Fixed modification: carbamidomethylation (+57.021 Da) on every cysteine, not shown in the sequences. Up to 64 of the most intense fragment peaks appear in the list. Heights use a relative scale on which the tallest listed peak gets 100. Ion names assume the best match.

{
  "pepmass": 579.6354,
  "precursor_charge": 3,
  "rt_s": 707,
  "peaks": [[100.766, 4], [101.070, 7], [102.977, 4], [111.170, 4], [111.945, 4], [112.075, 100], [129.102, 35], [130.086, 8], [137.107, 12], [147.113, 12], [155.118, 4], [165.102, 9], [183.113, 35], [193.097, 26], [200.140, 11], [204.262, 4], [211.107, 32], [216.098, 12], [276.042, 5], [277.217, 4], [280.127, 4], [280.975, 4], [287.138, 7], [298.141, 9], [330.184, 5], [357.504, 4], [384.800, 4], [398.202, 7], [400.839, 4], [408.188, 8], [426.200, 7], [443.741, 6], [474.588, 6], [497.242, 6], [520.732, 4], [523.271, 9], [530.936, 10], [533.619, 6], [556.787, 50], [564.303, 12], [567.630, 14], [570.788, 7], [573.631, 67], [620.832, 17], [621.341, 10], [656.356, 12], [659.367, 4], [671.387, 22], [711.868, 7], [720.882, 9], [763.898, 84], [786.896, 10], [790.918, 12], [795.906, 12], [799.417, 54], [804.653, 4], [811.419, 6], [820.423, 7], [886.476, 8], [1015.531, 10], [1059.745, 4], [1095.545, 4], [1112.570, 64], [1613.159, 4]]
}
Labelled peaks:
147.113,y1
671.387,y6
886.476,y8
443.741,y8²⁺
1015.531,y9
1112.570,y10
556.787,y10²⁺
620.832,y11²⁺
656.356,y12²⁺
763.898,y14²⁺
799.417,y15²⁺
211.107,b2
298.141,b3
426.200,b4
497.242,b5
795.906,b15²⁺
129.102,y1-H2O
130.086,y1-NH3
1095.545,y10-NH3
711.868,y13-NH3²⁺
790.918,y15-NH3²⁺
193.097,b2-H2O
280.127,b3-H2O
408.188,b4-H2O
786.896,b15-H2O²⁺
112.075,a1
183.113,a2
398.202,a4
573.631,precursor-H2O³⁺
200.140,internal AK
216.098,internal SQ
287.138,internal ASQ
101.070,imm. Q
Possible sequences:
1. (ac)-PASQAKPESQPRAAEK (prob. 99%)
Molecular formula: C73H121N23O26
Theoretical neutral mass: 1735.8853 Da
Precursor mass error: -0.5 ppm
Bonds covered: 10 of 15
Observed mass: 1735.884 Da
Residues the ladder does not order: S9-Q10, P11-E15

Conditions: The sample analysed here came from Homo sapiens. Proteins were cut into peptides with trypsin. Frag. method: HCD.